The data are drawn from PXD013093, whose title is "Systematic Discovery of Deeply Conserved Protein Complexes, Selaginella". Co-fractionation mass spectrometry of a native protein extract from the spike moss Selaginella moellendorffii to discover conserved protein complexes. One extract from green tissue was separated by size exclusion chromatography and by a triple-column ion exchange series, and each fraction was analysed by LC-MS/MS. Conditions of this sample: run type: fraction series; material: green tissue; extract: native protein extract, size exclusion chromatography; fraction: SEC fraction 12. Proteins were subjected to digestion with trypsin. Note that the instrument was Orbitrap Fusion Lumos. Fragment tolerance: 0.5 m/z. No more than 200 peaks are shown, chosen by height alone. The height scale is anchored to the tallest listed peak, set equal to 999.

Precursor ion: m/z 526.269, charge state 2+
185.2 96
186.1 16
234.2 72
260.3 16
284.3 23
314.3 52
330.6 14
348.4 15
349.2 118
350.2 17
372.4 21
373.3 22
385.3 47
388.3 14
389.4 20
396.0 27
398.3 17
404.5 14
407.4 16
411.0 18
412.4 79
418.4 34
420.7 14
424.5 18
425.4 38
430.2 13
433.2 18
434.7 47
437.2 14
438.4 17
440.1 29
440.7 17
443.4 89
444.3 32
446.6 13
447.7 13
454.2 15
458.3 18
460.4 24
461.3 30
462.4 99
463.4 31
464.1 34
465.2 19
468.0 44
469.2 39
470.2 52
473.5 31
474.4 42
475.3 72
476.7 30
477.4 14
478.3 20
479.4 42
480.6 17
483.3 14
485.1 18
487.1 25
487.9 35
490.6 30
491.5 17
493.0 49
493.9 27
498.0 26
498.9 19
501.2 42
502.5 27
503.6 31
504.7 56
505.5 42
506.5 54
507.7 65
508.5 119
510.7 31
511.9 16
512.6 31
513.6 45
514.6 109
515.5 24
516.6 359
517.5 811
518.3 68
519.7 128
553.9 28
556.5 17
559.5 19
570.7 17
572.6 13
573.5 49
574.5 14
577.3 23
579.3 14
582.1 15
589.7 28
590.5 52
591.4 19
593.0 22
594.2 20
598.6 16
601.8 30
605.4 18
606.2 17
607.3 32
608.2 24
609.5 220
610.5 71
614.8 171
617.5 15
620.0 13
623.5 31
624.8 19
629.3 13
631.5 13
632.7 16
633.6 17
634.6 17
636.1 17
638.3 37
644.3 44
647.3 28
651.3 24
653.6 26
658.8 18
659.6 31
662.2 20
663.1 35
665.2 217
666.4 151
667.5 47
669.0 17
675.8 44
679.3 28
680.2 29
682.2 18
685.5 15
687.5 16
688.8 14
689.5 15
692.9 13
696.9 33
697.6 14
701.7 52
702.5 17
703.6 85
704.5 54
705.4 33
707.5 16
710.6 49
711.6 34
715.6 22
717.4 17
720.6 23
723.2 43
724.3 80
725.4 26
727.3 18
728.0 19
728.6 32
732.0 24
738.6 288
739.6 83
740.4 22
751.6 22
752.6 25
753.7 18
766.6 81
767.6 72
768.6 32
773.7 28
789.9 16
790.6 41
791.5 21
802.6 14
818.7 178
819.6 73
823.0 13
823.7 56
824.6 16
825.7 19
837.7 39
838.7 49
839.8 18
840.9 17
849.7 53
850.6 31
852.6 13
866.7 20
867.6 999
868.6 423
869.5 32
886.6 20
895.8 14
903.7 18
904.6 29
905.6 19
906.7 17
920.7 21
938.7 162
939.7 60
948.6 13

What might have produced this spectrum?
LAEEFLDSK (99%)

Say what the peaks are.
234.2,y2
349.2,y3
462.4,y4
609.5,y5
738.6,y6
867.6,y7
938.7,y8
185.2,b2
314.3,b3
443.4,b4
590.5,b5
703.6,b6
818.7,b7
517.5,parent-H2O++
350.2,y3 13C
444.3,b4 13C
463.4,y4 13C
591.4,b5 13C
610.5,y5 13C
739.6,y6 13C
819.6,b7 13C
868.6,y7 13C
939.7,y8 13C

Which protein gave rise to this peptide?
Amine oxidase domain-containing protein (SELMODRAFT_446650, D8ST96), residues 249 to 257 (not unique: other genes encoding it, 1).